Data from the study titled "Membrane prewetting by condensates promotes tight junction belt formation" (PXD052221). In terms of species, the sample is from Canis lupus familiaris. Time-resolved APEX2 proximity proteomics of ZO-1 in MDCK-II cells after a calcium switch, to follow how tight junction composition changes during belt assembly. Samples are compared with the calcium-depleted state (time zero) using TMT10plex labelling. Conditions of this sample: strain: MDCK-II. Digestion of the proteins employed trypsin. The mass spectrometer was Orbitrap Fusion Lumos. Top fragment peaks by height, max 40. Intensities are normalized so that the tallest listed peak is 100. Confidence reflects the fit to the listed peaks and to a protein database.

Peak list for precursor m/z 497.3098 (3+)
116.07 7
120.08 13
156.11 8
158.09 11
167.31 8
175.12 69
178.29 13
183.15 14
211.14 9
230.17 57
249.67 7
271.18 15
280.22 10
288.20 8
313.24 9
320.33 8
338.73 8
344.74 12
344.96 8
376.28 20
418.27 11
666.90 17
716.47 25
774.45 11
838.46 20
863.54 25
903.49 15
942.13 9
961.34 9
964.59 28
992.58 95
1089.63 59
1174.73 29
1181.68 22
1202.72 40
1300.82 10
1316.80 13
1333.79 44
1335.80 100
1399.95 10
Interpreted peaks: 175.12 = y1, 288.20 = y2, 249.67 = y4^2+, 774.45 = y6, 903.49 = y7, 716.47 = b2, 863.54 = b3, 992.58 = b4, 1089.63 = b5, 1202.72 = b6, 158.09 = y1-NH3, 271.18 = y2-NH3, 964.59 = a4, 1174.73 = a6, 183.15 = PL-CO internal, 211.14 = PL internal, 120.08 = immonium F, 230.17 = intact tag
Top hit: (+229.16)-K(+229.16)EFEPLLR, probability 0.99
PTMs: a TMT 6/10/11-plex tag on the N-terminus and a TMT 6/10/11-plex tag on K1
Monoisotopic mass: 1488.9070 Da
Error: +0.4 ppm
Bond coverage: 7 of 7
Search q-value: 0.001
Protein's organism: Canis lupus
Measured neutral mass: 1488.908 Da
Residues the ladder does not order: none